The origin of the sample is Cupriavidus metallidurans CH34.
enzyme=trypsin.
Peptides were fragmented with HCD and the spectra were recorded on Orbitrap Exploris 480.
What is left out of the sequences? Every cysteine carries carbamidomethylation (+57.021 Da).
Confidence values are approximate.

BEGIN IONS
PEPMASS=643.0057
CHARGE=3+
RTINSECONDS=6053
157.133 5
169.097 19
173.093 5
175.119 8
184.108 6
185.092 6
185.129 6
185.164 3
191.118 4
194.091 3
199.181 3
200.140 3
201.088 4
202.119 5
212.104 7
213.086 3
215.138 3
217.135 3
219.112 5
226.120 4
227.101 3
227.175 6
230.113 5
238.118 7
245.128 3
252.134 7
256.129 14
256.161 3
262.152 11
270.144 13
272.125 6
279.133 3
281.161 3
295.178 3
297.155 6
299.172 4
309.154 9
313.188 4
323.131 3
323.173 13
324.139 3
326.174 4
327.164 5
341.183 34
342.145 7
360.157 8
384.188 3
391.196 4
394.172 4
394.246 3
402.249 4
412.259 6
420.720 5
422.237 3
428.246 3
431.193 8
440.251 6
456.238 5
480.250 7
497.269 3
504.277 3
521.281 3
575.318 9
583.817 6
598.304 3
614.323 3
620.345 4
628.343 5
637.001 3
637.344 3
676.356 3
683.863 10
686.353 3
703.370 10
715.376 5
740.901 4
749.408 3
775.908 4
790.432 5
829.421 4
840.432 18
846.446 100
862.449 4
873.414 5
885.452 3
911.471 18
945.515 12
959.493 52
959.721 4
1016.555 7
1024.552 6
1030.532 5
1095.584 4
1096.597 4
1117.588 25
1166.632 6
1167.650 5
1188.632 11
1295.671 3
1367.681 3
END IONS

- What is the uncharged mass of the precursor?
  1925.995 Da [(m/z − 1.00728) × 3].

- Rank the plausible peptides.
  QTFALAEAALAHQALESR, probability 99%

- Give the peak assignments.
  * 911.47 = y8+
* 840.43 = y7+
* 262.15 = y2+
* 703.37 = y6+
* 683.86 = y13++
* 575.32 = y5+
* 360.16 = b3-NH3+
* 175.12 = y1+
* 431.19 = b4-NH3+
* 212.10 = b2-H2O+
* 1024.55 = y9+
* 583.82 = y11++
* 272.13 = int(AEA)
* 1166.63 = y11+
* 420.72 = y7++
* 456.24 = y8++
* 202.12 = a2+
* 230.11 = b2+
* 313.19 = int(QAL)
* 1096.60 = y10+ isotope
* 391.20 = y3+
* 1095.58 = y10+
* 504.28 = y4+
* 885.45 = b9-H2O+
* 245.13 = y2-NH3+
* 1295.67 = y12+
* 213.09 = b2-NH3+
* 614.32 = b6-H2O+
* 686.35 = y6-NH3+
* 637.00 = prec-H2O+++

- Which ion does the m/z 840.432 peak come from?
  mz=840.432; ion=y7+; description=the last 7 residues (HQALESR), charge 1+

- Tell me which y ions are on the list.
  y1, y2, y3, y4, y5, y6, y7, y8, y9, y10, y11, y12 and y13.